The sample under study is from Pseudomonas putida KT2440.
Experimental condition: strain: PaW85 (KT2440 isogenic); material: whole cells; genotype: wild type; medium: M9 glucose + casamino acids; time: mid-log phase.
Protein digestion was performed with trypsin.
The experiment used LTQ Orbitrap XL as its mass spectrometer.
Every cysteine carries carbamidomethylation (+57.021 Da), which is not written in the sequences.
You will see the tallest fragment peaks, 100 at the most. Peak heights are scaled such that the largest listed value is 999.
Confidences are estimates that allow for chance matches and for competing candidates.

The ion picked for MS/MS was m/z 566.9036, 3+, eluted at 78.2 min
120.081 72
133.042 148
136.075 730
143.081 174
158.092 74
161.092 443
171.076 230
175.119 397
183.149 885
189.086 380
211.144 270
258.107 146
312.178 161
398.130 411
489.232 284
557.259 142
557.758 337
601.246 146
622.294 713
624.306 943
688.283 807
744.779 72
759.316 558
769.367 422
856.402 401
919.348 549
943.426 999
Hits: {"PLYDYQCASCEHR": "confident"}
Formula: C71H103N21O24S2; Share of listed intensity explained: 47%; Source protein: Putative regulatory protein FmdB zinc ribbon domain-containing protein (PP_1212, Q88NJ5); Protein's organism: Pseudomonas putida
Matched peaks:
175.119	y1
312.178	y2
601.246	y4
688.283	y5
759.316	y6
919.348	y7
744.779	y11++
211.144	b2
489.232	b4
158.092	y1-NH3
183.149	a2
133.042	immonium C(cam)
136.075	immonium Y